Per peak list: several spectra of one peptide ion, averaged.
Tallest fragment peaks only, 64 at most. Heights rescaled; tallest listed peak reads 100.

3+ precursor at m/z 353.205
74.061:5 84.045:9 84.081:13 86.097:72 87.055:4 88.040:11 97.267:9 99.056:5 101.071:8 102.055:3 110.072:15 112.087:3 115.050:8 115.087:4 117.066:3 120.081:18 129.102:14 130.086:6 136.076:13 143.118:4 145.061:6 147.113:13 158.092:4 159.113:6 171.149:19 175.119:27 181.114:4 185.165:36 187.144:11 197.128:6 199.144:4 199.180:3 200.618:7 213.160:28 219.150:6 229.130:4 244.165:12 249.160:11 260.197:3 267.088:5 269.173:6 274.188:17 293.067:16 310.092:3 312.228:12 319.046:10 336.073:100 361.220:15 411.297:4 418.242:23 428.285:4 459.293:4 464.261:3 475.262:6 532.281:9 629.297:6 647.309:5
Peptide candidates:
- VLVVDGGGSVR, probability 99%
Mods: none
Elemental formula: C45H80N14O15
Intensity explained: 49%
Backbone bonds with an ion: 9 of 10
Order not fixed by the main ion series: V1-L2
Peaks accounted for: 86.097 = imm L/I; 87.055 = int(GG-CO); 88.040 = imm D; 112.087 = imm R-NH3; 115.050 = int(GG); 117.066 = int(GS-CO); 145.061 = int(GS); 158.092 = y1-NH3; 171.149 = int(VV-CO); 175.119 = y1; 181.114 = y3^2; 185.165 = a2; 199.144 = int(VV); 200.618 = y4-H2O^2; 213.160 = b2; 229.130 = y5-H2O^2; 274.188 = y2; 312.228 = b3; 361.220 = y3; 411.297 = b4; 418.242 = y4; 475.262 = y5; 532.281 = y6; 629.297 = y7-H2O; 647.309 = y7

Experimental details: Sample species: Escherichia coli. Fragmentation technique: HCD.